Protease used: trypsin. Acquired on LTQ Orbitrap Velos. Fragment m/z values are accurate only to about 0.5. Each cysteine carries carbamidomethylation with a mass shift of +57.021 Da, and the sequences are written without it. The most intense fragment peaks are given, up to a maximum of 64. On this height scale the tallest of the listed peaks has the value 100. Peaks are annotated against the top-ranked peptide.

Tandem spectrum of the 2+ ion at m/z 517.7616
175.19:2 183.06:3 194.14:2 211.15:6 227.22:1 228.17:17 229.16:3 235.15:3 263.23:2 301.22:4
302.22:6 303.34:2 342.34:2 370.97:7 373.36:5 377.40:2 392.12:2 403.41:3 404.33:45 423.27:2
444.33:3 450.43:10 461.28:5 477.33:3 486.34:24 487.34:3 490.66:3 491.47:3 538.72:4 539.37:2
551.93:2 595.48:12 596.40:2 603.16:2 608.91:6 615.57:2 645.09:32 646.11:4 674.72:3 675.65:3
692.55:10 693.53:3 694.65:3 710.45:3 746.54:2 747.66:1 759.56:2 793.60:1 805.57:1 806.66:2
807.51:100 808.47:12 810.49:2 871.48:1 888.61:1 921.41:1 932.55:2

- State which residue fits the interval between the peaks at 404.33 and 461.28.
  A gap of 56.95 fits glycine (G), residue mass 57.02.

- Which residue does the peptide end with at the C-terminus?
  R (arginine).

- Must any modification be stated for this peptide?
  Negative.

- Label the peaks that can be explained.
  175.19 -> y1, 404.33 -> y3, 461.28 -> y4, 807.51 -> y8, 228.17 -> b2, 487.34 -> b5, 444.33 -> y4-NH3, 211.15 -> b2-NH3, 342.34 -> b3-NH3, 808.47 -> y8+i

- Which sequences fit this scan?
    RAMGASGQTR, 0.90